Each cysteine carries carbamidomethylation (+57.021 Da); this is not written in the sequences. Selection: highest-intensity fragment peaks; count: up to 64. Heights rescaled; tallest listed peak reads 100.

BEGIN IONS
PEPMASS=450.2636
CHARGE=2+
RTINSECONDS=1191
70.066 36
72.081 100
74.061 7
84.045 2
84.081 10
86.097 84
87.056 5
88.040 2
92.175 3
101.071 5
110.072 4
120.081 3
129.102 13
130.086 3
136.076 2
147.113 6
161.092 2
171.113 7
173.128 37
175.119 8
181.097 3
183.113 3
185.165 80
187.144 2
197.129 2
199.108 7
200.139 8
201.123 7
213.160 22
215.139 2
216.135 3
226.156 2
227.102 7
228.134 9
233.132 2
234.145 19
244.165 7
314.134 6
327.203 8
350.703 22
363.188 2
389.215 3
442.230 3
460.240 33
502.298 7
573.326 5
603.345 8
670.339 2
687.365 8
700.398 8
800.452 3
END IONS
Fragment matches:
147.113  y1
234.145  y2
363.188  y3
460.240  y4
573.326  y5
687.365  y6
800.452  y7
213.160  b2
327.203  b3
129.102  y1-H2O
130.086  y1-NH3
216.135  y2-H2O
442.230  y4-H2O
670.339  y6-NH3
185.165  a2
199.108  PE-CO internal
200.139  LN-CO internal
227.102  PE internal
228.134  LN internal
314.134  PES internal
70.066  Imm-P
72.081  Imm-V
84.045  Imm-E-H2O
84.081  Imm-K-NH3
86.097  Imm-L/I
87.056  Imm-N
Best candidate: VLNLPESK
How sure: near certain
Error: +0.3 ppm | Bond coverage: 7 of 7 | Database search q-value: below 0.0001 | Protein match: Thiol:disulfide interchange protein (dsbA, B6ENZ4) | Residues: 38-45 | Species: Aliivibrio salmonicida | Measured neutral mass: 898.513 Da | Residues the ladder does not order: none
Another precursor seems to contribute: TVPTLVDR [z=2] - y1 175.119, b2 201.123, y3 389.215, y4 502.298, y5 603.345, y6 700.398

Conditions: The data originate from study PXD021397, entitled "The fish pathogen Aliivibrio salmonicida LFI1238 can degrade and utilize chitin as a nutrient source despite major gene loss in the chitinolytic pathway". Organism: Aliivibrio salmonicida LFI1238. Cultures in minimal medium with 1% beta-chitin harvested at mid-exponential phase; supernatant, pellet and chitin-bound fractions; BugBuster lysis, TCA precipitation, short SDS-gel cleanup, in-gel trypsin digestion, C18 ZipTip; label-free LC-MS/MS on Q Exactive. Proteolytic enzyme: trypsin. Fragmentation was carried out by HCD, with Q Exactive as the instrument.